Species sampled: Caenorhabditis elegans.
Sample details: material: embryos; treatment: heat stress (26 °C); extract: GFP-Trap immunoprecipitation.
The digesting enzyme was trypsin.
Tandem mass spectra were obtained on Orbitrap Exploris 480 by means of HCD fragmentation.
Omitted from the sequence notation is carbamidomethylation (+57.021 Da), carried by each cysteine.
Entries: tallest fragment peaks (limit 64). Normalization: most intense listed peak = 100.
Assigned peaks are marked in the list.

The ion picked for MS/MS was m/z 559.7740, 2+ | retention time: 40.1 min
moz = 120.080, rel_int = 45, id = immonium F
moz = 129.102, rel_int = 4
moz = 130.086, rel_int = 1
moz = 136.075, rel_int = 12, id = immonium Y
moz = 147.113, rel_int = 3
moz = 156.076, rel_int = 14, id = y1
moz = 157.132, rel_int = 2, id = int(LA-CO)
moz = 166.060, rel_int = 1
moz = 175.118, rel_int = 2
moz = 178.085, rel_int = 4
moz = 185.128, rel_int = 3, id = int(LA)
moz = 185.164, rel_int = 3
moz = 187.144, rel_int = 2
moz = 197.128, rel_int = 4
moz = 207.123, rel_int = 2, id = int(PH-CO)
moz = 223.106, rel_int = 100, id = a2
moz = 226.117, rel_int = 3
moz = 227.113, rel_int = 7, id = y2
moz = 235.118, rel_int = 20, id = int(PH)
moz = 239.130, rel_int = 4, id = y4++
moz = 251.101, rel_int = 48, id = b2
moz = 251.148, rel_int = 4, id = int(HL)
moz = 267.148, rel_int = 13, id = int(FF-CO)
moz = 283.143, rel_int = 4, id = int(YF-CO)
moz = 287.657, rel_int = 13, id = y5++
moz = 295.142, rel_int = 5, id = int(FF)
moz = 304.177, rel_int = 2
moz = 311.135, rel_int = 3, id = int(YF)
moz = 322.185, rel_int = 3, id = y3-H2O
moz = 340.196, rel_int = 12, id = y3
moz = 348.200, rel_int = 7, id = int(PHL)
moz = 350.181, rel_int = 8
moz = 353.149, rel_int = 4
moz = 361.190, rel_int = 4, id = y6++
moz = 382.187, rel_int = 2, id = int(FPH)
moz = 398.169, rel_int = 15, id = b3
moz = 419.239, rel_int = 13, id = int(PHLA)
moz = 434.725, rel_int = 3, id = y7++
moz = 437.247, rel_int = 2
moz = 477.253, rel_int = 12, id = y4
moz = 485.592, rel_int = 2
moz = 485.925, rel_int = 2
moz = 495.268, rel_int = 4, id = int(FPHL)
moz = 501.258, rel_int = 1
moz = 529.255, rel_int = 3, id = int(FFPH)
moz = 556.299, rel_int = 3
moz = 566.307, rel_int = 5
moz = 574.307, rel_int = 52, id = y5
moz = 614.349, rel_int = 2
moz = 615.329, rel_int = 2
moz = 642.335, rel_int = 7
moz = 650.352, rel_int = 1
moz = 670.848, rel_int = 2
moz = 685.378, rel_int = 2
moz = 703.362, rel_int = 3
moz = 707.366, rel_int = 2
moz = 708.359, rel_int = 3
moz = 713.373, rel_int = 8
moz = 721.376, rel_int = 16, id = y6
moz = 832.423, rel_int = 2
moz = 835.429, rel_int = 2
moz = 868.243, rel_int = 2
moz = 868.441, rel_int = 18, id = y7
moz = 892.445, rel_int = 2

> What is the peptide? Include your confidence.
#1 SYFFPHLAH 0.99

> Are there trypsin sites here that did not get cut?
Missed sites: 0.